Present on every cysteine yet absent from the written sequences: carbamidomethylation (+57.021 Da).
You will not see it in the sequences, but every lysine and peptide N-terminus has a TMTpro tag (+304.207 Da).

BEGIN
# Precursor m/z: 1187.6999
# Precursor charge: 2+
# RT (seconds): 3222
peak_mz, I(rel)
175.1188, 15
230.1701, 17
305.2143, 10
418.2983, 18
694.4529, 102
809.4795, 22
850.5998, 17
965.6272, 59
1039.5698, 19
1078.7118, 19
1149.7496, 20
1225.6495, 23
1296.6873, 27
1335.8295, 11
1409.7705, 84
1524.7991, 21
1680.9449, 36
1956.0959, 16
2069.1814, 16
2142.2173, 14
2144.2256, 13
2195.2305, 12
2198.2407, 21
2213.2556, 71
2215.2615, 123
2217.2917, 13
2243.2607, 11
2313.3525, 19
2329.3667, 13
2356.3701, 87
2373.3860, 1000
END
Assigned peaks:
175.12: y(1)
694.45: y(3)
809.48: y(4)
1039.57: y(6)
1225.65: y(7)
1296.69: y(8)
1409.77: y(9)
1524.80: y(10)
418.30: b(1)
850.60: b(2)
965.63: b(3)
1078.71: b(4)
1149.75: b(5)
1335.83: b(6)
1680.94: b(9)
305.21: cleaved tag
Ranking:
  IKDIAWTEDSKR (prob. 99%)
Molecular formula: C88[13C]21H179N21[15N]6O30 | Calculated monoisotopic mass: 2373.3838 Da | Error: +0.6 ppm | Source protein: WD repeat-containing protein 1 (Wdr1, Q5RKI0) | Protein's organism: Rattus norvegicus

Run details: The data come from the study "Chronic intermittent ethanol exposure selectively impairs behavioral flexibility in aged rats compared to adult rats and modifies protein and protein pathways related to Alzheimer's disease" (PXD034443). The sample originates from Rattus norvegicus. Conditions of this sample: material: hippocampus; time: aged (70 weeks old at start); tmt mix: ethanol gavage and water gavage rats; fraction: 12. The protein sample was treated with trypsin for digestion. Mass spectrometer: Q Exactive HF.